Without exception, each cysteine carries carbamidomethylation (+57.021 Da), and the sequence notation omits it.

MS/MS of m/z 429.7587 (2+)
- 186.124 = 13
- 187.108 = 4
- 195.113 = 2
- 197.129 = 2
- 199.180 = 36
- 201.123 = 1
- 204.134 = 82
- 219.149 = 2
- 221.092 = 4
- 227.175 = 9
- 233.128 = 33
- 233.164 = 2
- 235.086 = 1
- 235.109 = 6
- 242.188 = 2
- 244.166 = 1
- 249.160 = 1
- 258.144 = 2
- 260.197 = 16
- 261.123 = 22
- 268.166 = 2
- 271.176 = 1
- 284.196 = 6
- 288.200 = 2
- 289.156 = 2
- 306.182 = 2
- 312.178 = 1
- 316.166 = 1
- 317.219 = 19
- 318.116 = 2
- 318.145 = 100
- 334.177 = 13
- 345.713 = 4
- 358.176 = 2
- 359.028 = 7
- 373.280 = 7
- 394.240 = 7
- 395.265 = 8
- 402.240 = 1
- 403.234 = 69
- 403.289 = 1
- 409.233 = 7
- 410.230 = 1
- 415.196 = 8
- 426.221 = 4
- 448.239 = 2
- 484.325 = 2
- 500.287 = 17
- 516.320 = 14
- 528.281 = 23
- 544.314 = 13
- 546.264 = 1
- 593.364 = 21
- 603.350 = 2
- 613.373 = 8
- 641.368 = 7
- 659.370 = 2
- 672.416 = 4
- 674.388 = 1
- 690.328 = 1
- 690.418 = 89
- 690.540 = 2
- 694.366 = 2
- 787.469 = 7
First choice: APPYGLIK
ID confidence: strong, 95%
PTMs: none | Molecular formula: C42H67N9O10 | Calculated monoisotopic mass: 857.5011 Da | Precursor mass error: +2.0 ppm | Explained intensity: 44% | Cleavages seen: 5 of 7 | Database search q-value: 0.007 | Protein's organism: Leishmania mexicana | Residues whose order the peaks leave open: Y4-G5, I7-K8
Peak identities:
242.19 → y2-H2O
260.20 → y2
284.20 → int GLI
318.15 → int PYG
334.18 → int YGL
345.71 → y6 2+
358.18 → int PPY
373.28 → y3
394.24 → y7 2+
415.20 → int PPYG
528.28 → int PPYGL
544.31 → int PYGLI
593.36 → y5
641.37 → int PPYGLI
690.42 → y6
787.47 → y7

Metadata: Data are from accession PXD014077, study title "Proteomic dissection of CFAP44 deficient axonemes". Sample organism: Leishmania mexicana MHOM/GT/2001/U1103. Sample conditions: strain: MHOM/GT/2001/U1103 Cas9 T7; material: flagellar skeletons (axonemes) of promastigotes; genotype: parental (Cas9 T7); extract: detergent- and salt-insoluble flagellar skeleton fraction. The proteins were cleaved with trypsin. Measured on Q Exactive (HCD).